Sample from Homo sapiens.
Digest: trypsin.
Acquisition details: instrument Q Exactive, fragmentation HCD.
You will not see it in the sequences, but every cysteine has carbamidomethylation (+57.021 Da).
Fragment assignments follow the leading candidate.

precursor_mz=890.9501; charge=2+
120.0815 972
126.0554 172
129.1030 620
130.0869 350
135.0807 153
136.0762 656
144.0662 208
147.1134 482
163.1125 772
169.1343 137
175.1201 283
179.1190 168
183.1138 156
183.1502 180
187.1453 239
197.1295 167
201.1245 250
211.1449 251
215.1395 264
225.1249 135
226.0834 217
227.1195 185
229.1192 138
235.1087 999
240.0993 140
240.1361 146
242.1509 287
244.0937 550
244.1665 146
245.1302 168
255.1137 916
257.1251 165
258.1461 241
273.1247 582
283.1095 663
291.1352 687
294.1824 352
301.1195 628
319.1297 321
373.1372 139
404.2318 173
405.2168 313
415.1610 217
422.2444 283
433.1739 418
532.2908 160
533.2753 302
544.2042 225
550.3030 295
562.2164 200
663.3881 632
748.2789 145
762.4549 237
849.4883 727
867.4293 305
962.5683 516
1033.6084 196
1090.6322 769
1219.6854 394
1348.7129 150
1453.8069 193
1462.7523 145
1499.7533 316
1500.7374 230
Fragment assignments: 147.11 (y1 +K), 294.18 (y2 +F), 422.24 (y3 +Q), 550.30 (y4 +Q), 663.39 (y5 +L), 762.45 (y6 +V), 849.49 (y7 +S), 962.57 (y8 +L), 1033.61 (y9 +A), 1090.63 (y10 +G), 1219.69 (y11 +E), 1348.71 (y12 +E), 1462.75 (y13 +N), 319.13 (b2 +[Acetyl]-EF), 433.17 (b3 +N), 562.22 (b4 +E), 748.28 (b6 +EG), 129.10 (y1-18), 130.09 (y1-17), 404.23 (y3-18), 405.22 (y3-17), 532.29 (y4-18), 533.28 (y4-17), 301.12 (b2-18), 415.16 (b3-18), 544.20 (b4-18), 144.07 (a1), 291.14 (a2), 183.11 (int. LS-18), 201.12 (int. LS), 226.08 (int. NE-18), 242.15 (int. LQ), 244.09 (int. NE), 257.13 (int. QQ), 373.14 (int. NEE), 120.08 (immonium F)
Sequence: [Acetyl]-EFNEEGALSVLQQFK 70%
Precursor neutral mass: 1779.886 Da